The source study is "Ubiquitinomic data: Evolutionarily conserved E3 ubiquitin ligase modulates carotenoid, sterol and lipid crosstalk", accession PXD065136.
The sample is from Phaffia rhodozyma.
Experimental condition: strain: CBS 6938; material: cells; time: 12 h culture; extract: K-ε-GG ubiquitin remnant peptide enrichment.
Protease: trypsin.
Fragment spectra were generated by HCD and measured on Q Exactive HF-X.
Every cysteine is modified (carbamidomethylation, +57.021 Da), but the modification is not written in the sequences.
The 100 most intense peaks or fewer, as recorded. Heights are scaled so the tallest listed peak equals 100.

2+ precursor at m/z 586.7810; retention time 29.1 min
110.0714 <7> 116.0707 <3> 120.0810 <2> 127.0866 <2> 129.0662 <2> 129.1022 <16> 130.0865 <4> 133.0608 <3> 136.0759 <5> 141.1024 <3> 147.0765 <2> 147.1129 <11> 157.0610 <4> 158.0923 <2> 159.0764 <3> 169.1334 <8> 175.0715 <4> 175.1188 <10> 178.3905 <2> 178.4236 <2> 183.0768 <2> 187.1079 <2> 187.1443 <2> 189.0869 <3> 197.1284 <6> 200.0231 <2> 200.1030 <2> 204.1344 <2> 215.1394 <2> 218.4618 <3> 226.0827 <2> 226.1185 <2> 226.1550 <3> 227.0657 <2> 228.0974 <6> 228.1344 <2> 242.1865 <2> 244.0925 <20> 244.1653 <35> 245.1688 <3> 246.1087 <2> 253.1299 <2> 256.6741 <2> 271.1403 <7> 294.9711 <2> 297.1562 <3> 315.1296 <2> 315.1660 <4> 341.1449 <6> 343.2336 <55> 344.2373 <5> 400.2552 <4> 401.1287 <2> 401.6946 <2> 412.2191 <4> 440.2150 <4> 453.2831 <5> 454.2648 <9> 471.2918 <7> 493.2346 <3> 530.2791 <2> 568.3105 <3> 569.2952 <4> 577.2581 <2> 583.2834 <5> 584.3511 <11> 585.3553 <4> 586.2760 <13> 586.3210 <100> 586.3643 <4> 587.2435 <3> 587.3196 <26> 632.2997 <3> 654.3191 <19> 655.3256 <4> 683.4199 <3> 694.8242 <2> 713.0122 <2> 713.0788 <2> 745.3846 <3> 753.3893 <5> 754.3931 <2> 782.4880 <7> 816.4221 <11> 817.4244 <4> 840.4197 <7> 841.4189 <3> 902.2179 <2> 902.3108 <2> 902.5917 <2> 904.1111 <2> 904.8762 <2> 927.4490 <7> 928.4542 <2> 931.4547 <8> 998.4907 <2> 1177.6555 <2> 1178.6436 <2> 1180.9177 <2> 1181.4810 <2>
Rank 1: SSASSVASSYAR
Probability correct: 99%
Chemical formula: C47H77N15O20 | Theoretical neutral mass: 1171.5469 Da | Explained intensity: 15% | Cleavages seen: 7 of 11 | Taxon: Phaffia rhodozyma
Ions assigned: 136.0759 -> imm Y | 147.0765 -> a2+ | 157.0610 -> b2-H2O+ | 158.0923 -> y1-NH3+ | 175.0715 -> b2+ | 175.1188 -> y1+ | 228.0974 -> b3-H2O+ | 246.1087 -> b3+ | 315.1296 -> b4-H2O+ | 583.2834 -> y5+ | 654.3191 -> y6+ | 655.3256 -> y6+ 13C | 753.3893 -> y7+ | 754.3931 -> y7+ 13C | 840.4197 -> y8+ | 841.4189 -> y8+ 13C | 927.4490 -> y9+ | 928.4542 -> y9+ 13C | 998.4907 -> y10+